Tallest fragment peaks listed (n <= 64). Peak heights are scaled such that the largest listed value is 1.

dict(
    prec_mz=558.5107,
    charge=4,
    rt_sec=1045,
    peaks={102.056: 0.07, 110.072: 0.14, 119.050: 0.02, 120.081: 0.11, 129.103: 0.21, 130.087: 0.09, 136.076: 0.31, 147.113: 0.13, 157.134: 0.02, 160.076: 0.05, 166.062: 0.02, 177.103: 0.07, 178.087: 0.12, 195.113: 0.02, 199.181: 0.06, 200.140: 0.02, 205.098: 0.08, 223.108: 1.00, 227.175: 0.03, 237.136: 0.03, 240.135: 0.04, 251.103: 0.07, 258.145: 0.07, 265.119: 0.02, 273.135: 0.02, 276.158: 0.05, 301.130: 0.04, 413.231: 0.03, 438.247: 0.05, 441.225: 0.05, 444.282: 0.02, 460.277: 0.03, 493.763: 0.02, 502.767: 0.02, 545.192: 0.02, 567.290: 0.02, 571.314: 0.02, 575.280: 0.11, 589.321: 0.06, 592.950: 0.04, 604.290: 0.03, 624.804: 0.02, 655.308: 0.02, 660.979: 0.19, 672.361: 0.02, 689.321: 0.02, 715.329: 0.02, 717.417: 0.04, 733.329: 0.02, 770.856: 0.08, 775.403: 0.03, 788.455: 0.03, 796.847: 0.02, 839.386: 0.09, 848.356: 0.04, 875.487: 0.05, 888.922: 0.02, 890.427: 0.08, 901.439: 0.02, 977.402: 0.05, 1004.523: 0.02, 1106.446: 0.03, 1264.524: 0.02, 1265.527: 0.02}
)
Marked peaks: 223.108 is a2; 136.076 is imm Y; 129.103 is y1-H2O; 660.979 is y17(3+); 110.072 is imm H; 147.113 is y1; 120.081 is imm F; 130.087 is y1-NH3; 839.386 is y14(2+); 205.098 is GF internal; 770.856 is y13(2+); 102.056 is imm E; 177.103 is GF-CO internal; 258.145 is y2-H2O; 251.103 is b2; 589.321 is y5; 441.225 is GFVH internal; 438.247 is y8(2+); 276.158 is y2; 875.487 is y8; 592.950 is y15(3+); 717.417 is y6; 301.130 is HY internal; 237.136 is VH internal; 460.277 is y4; 788.455 is y7; 715.329 is y18(3+); 273.135 is HY-CO internal; 689.321 is y12(2+); 567.290 is y10(2+); 571.314 is y5-H2O; 502.767 is y9(2+); 1004.523 is y9; 493.763 is y9-H2O(2+); 624.804 is y11(2+); 200.140 is AK internal; 888.922 is y15(2+)
Proposed peptide: SYGFVHYEDEESAKEAIEK (confidence 99%)
Formula: C99H143N23O36
Calculated mass: 2230.0066 Da
Error: +3.2 ppm
Bonds covered: 16 of 18
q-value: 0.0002
From protein: Polyadenylate-binding protein (PF3D7_1224300, Q8I5H4)
Protein positions: 145-163
Order not fixed by the main ion series: G3-F4, A16-I17

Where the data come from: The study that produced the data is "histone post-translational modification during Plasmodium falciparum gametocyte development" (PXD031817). The material is from Plasmodium falciparum 3D7. The sample: strain: 3D7; material: gametocytes; extract: acid-extracted histones, in-gel digest. Proteolysis: trypsin. MS used: Q Exactive Plus.